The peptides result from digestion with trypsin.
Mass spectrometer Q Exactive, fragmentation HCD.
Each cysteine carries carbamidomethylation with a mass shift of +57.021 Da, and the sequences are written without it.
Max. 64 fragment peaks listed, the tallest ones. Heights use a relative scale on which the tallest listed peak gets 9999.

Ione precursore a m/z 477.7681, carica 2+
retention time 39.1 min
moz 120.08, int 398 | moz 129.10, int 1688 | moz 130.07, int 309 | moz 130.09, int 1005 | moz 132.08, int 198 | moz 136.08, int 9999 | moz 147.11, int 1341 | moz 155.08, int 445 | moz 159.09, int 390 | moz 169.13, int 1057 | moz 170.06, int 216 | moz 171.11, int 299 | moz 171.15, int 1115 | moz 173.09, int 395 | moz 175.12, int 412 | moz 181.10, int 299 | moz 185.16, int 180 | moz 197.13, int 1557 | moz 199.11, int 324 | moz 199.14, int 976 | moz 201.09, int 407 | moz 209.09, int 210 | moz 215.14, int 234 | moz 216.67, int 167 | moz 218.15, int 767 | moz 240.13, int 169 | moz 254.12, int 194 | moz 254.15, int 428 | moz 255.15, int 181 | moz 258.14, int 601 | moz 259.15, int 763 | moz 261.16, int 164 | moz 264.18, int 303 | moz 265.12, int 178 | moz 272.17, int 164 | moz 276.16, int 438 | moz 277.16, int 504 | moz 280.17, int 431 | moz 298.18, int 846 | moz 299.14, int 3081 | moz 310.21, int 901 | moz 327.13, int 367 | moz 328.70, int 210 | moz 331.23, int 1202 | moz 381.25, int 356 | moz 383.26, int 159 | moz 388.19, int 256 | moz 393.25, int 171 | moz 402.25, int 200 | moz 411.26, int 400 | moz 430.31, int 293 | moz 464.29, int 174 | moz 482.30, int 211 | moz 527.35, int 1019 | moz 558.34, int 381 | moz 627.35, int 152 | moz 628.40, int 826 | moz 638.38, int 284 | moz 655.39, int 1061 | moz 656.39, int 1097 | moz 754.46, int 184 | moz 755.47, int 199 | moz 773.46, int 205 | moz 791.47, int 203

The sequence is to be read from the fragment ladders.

The precursor, m/z 477.7681 with charge state 2+, has neutral mass 953.522 Da.

In the y series, reading runs from the C-terminus and begins at water plus a proton (19.018):
y1 147.11: +128.09 = K
y2 218.15: +71.04 = A
y3 331.23: +113.08 = L/I
y4 430.31: +99.08 = V
y5 527.35: +97.04 = P
y6 628.40: +101.05 = T
y7 791.47: +163.07 = Y
Step from the final y ion to the whole peptide (MH+): 163.06 = Y

YYTPVLAK matches; calculated mass 953.522 Da. The ladders do not distinguish L from I.

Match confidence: 99%
Annotated peaks: y1 at 147.11, y2 at 218.15, y3 at 331.23, y4 at 430.31, y5 at 527.35, y5++ at 264.18, y6 at 628.40, y7 at 791.47, b2 at 327.13, y1-H2O at 129.10, y1-NH3 at 130.09, y7-H2O at 773.46, a2 at 299.14, PV-CO internal at 169.13, TP-CO internal at 171.11, TP-H2O internal at 181.10, PV internal at 197.13, TP internal at 199.11, YT internal at 265.12, TPV-H2O internal at 280.17, TPV internal at 298.18, PVL internal at 310.21, PVLA internal at 381.25, TPVL internal at 411.26, Imm-Y at 136.08
Probably mixed in: VVVPGVVGAR, 2+, precursor 476.80. Ions: y1 at 175.12, b2 at 199.14, y4 at 402.25, y6 at 558.34, y7 at 655.39, y8 at 754.46